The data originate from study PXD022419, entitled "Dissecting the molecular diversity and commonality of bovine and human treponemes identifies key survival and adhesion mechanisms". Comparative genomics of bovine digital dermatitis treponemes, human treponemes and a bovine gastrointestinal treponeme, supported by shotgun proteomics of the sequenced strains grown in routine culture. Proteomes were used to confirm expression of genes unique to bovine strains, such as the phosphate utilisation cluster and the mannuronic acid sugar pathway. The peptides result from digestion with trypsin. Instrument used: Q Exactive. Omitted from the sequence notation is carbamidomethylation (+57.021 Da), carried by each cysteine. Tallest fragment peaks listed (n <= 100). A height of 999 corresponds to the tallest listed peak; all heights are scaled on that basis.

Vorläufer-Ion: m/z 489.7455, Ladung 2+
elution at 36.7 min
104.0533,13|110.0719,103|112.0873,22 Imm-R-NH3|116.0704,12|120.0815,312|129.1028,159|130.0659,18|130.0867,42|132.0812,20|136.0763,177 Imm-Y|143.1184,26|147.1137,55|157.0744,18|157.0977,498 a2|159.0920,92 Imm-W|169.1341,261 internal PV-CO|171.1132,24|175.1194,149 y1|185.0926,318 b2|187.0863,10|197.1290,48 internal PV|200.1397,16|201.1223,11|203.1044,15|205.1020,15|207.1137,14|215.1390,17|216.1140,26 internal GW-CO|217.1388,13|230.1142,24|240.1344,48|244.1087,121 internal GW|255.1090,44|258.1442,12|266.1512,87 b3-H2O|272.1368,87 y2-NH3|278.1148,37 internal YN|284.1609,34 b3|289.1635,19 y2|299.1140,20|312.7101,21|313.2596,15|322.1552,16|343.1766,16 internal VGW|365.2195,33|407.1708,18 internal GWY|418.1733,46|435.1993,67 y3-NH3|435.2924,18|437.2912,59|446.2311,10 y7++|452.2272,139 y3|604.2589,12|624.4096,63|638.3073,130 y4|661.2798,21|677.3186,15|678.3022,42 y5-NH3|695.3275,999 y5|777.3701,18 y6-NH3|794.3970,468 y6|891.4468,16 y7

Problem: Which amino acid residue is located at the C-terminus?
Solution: That is arginine (R).

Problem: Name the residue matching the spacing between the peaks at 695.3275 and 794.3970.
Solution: Taking the difference yields 99.0695, in agreement with valine (V), residue mass 99.0684.

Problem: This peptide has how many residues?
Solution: Length: 8 residues.

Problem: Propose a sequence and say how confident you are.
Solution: SPVGWYNR
Confidence: 99%

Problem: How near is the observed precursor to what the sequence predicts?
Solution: By calculation the m/z is 489.7432, which means an error of +4.6 ppm.

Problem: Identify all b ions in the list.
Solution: b2 and b3.

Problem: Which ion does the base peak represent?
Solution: At m/z 695.3275 the ion is y5, which denotes the last 5 residues (GWYNR), charge 1+.

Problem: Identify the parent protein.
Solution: V-type ATPase subunit (FUT82_06445, A0A0B7GVV1, Treponema phagedenis), residues 139 to 146.